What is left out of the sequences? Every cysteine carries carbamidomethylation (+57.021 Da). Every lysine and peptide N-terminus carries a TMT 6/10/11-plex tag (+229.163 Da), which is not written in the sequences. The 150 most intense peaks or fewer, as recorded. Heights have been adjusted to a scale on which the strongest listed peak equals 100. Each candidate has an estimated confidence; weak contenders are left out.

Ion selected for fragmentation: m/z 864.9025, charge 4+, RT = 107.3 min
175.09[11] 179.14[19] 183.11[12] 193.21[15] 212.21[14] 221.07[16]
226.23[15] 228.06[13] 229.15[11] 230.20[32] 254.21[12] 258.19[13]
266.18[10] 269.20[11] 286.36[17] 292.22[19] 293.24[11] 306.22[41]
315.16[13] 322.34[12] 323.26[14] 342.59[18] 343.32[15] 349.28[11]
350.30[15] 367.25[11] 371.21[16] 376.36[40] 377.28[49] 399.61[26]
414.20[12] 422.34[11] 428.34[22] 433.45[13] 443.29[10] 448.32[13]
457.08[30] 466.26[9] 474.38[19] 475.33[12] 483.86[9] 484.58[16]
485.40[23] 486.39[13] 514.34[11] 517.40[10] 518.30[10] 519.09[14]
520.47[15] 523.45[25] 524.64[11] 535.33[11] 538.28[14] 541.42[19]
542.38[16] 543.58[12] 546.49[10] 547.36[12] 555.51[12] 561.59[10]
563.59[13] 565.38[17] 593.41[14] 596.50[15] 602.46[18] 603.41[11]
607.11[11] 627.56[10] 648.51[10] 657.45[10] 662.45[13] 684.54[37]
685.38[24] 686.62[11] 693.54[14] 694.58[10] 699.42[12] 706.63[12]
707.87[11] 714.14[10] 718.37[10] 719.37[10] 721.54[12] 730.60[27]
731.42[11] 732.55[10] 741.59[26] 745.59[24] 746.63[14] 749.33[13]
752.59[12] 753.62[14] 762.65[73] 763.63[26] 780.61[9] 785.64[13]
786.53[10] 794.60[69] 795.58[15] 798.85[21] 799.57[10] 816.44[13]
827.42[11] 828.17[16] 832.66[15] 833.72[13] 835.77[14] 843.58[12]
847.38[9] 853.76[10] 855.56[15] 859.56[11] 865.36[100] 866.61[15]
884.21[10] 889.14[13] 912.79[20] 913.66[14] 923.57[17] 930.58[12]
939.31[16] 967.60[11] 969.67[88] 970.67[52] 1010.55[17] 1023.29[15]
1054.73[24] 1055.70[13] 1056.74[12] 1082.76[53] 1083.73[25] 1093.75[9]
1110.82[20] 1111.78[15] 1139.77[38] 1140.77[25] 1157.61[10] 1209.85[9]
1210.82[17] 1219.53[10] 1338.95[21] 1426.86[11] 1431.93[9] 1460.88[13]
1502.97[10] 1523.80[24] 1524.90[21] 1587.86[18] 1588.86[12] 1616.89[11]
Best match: FPPLGGGGGIGYEANPGVPPATM[+15.9949]SGSMM[+15.9949]GSDMR [weak]; else FPPLGGGGGIGYEANPGVPPATM[+15.9949]SGSM[+15.9949]MGSDMR [very weak]; else FPPLGGGGGIGYEANPGVPPATMSGSM[+15.9949]M[+15.9949]GSDMR [very weak]
Precursor neutral mass: 3455.581 Da
Peaks accounted for, assuming the first: y2 (306.22) | b1 (377.28) | b8 2+ (457.08) | b2 (474.38) | y5-H2O (547.36) | y5 (565.38) | b4 (684.54) | b5 (741.59) | b6-H2O (780.61) | y15 2+ (794.60) | b7 (855.56) | y8 (930.58) | b9 (969.67) | b9 13C (970.67) | b10 (1082.76) | b10 13C (1083.73) | b11 (1139.77) | b11 13C (1140.77) | b13 (1431.93) | b14 (1502.97) | y15 (1587.86) | y15 13C (1588.86) | b15 (1616.89)

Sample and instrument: The material is from Homo sapiens. Proteins were subjected to digestion with trypsin. MS2 spectra: HCD, acquired on Orbitrap Fusion. Fragment tolerance: 0.5 m/z.